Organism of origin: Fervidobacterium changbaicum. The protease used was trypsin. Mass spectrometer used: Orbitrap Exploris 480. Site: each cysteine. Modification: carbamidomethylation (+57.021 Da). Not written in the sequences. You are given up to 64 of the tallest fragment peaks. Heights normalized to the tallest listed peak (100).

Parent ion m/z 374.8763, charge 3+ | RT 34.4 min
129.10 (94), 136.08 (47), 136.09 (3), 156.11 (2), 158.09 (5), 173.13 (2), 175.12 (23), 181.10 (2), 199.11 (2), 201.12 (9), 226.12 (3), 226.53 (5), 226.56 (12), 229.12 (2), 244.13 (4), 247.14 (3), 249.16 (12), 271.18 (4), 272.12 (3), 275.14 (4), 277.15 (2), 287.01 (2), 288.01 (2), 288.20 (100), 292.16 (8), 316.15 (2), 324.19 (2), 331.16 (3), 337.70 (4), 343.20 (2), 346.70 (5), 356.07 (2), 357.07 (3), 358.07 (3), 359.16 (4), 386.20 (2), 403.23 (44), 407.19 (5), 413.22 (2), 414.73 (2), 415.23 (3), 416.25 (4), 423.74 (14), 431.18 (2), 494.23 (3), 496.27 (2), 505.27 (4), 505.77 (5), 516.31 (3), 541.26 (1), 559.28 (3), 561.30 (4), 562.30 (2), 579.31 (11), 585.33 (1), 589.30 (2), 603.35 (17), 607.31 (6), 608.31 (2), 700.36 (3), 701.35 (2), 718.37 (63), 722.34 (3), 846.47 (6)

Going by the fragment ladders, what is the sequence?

The precursor, m/z 374.8763 with charge state 3+, has neutral mass 1121.607 Da.

Here is the y series, read from the C-terminus and starting from water plus a proton (19.018):
y1 175.12: +156.10 = R
y2 288.20: +113.08 = L/I
y3 403.23: +115.03 = D
y4 516.31: +113.08 = L/I
y5 603.35: +87.04 = S
y6 718.37: +115.02 = D
y7 846.47: +128.10 = K
Subtracting the last y ion from MH+: 276.14 = a gap that fits L/I + Y (order open)

For the b series, read from the N-terminus and start from a proton (1.007):
b2 277.15: +276.14 = a gap that fits L/I + Y (order open)
b 607.31: +330.16 = a gap that this step does not resolve

So far the sequence reads (276.14 Da)KDSLDLR, with masses in place of the unread parts. Any L could be I.

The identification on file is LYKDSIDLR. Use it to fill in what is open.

276.14 Da is LY, whose residues add up to 276.147.
Its calculated mass is 1121.608 Da, and the precursor gives 1121.607.

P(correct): 0.99
Peaks accounted for: 175.12 is y1, 288.20 is y2, 403.23 is y3, 516.31 is y4, 603.35 is y5, 718.37 is y6, 846.47 is y7, 423.74 is y7++, 505.27 is y8++, 277.15 is b2, 607.31 is b5, 158.09 is y1-NH3, 271.18 is y2-NH3, 386.20 is y3-NH3, 700.36 is y6-H2O, 701.35 is y6-NH3, 414.73 is y7-H2O++, 415.23 is y7-NH3++, 496.27 is y8-H2O++, 589.30 is b5-H2O, 249.16 is a2, 579.31 is a5, 173.13 is internal SI-CO, 201.12 is internal SI, 229.12 is internal ID, 244.13 is internal KD, 292.16 is internal YK, 316.15 is internal DSI, 331.16 is internal KDS, 407.19 is internal YKD, 494.23 is internal YKDS, 136.08 is imm. Y, 505.77 is y8++ isotope